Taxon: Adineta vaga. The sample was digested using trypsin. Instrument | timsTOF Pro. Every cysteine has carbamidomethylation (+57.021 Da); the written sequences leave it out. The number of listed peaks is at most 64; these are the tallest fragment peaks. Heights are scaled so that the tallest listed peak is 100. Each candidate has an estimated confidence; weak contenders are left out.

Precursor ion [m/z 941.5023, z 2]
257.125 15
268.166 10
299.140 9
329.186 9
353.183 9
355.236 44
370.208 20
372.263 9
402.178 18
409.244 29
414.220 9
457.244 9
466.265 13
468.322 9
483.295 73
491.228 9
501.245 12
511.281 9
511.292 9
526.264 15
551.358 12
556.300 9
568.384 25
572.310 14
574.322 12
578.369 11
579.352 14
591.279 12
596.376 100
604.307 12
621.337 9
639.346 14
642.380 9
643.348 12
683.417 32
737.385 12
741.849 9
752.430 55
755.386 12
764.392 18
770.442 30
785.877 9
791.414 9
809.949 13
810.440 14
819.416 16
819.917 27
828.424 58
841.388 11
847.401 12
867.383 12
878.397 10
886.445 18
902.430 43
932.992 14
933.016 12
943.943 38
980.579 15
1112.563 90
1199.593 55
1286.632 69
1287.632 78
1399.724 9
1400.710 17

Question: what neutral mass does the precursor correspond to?
1880.990 Da, where the mass equals 2 times (m/z − 1.00728).

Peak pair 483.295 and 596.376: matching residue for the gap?
A difference of 113.081 is observed; it matches leucine or isoleucine (L/I), residue mass 113.084.

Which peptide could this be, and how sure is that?
1. IIQQLSSPIGSDAYYVK: confident, 99%

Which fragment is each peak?
int QQ at 257.125, int PIG at 268.166, b3 at 355.236, int IQQ at 370.208, y3 at 409.244, int QQLS at 457.244, b4-NH3 at 466.265, b4 at 483.295, a5 at 568.384, y4 at 572.310, b5-H2O at 578.369, b5-NH3 at 579.352, b5 at 596.376, y5 at 643.348, b6 at 683.417, b7-H2O at 752.430, y14-H2O²⁺ at 755.386, y14²⁺ at 764.392, b7 at 770.442, y15-H2O²⁺ at 819.416, y15-NH3²⁺ at 819.917, y15²⁺ at 828.424, y8 at 902.430, precursor-NH3²⁺ at 932.992, b9 at 980.579, y10 at 1112.563, y11 at 1199.593, y12 at 1286.632, y12 13C at 1287.632, y13 at 1399.724
Another precursor seems to contribute: TYHVEPNELLLGEIQK/2 at m/z 942.00, with b3 at 402.178, b4 at 501.245, y5 at 574.322, b7 at 841.388